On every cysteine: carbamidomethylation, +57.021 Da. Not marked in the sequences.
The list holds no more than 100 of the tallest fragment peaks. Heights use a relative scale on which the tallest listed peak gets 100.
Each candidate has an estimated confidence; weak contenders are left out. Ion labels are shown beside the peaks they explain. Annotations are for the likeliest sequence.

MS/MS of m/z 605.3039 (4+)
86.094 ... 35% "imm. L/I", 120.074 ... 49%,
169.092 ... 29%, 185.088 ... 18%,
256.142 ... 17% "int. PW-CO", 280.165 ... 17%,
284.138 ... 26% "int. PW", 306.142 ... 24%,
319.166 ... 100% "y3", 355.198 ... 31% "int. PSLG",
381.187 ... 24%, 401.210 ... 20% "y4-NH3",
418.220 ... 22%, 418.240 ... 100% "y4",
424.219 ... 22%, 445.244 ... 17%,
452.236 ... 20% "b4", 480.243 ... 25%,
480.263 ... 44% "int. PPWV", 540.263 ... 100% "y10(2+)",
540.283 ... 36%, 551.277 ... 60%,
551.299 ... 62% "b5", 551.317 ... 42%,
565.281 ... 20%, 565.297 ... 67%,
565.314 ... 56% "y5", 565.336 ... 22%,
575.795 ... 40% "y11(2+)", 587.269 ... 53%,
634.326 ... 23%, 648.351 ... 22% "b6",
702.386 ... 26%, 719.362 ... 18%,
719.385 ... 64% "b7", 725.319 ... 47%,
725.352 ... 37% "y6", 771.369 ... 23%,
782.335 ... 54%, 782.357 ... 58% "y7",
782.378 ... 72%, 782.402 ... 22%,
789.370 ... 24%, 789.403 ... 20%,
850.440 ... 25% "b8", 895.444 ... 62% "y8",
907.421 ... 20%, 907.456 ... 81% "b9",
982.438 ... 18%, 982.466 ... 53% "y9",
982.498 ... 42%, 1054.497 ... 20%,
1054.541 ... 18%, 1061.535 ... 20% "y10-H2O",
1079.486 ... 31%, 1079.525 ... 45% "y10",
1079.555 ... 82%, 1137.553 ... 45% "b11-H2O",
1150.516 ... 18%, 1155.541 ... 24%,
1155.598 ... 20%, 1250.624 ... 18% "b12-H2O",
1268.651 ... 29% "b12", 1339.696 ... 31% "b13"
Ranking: {"APPWVPAMGFTLAPSLGCFVGSR": 0.98}
Modifications: only the fixed ones | Calculated mass: 2417.2024 Da | Cleavages seen: 15 of 22 | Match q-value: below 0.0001 | Protein match: Translocator protein (TSPO, P30536) | Species: Homo sapiens | Precursor neutral mass: 2417.186 Da | Order taken from the database: A1-W4, F10-L12, G21-R23

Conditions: organism=Homo sapiens. Protease used: trypsin. Instrument used: TripleTOF 5600.